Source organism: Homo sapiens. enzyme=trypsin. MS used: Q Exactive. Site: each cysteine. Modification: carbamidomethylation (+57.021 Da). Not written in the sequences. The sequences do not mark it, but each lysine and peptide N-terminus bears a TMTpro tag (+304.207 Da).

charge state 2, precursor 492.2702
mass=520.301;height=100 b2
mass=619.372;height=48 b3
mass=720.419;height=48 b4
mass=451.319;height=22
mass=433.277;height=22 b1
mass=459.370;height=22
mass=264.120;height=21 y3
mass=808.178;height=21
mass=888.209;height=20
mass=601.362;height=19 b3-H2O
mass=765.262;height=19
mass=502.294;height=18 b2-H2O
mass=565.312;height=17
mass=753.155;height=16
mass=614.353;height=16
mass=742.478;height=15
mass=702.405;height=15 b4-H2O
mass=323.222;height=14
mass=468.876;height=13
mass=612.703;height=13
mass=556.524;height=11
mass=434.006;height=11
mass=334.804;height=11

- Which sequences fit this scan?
  QSVTSSA
Match confidence: 0.85

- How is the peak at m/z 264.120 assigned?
  The annotation at m/z 264.120 is y3, which stands for the last 3 residues (SSA), charge 1+.

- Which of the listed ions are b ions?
  b1, b2, b3 and b4.